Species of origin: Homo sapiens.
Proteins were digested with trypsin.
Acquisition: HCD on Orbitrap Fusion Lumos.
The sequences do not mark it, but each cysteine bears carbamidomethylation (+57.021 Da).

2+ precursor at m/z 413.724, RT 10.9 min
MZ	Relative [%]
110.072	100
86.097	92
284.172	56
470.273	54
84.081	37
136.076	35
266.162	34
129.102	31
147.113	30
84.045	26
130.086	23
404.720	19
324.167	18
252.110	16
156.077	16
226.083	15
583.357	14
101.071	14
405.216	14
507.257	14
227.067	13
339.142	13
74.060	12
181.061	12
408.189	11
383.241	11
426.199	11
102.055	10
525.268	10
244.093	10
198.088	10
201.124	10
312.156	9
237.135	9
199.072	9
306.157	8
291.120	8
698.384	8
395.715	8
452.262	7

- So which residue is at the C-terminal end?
  K = lysine.

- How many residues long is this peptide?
  A total of 7 residues.

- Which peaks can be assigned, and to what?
  y1+ at 147.113; y2+ at 284.172; y3+ at 383.241; y4+ at 470.273; y5+ at 583.357; y6+ at 698.384; b2+ at 244.093; y1-H2O+ at 129.102; y1-NH3+ at 130.086; y2-H2O+ at 266.162; y4-H2O+ at 452.262; b2-H2O+ at 226.083; b2-NH3+ at 227.067; b4-H2O+ at 426.199; b5-H2O+ at 525.268; a1+ at 101.071; prec-H2O++ at 404.720; prec-NH3++ at 405.216; internal IS at 201.124; internal VH at 237.135; internal SVH-H2O at 306.157; internal SVH at 324.167; imm Q-NH3 at 84.045; imm K-NH3 at 84.081; imm L/I at 86.097; imm H at 110.072

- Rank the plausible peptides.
  QDISVHK - high

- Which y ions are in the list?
  y1, y2, y3, y4, y5 and y6.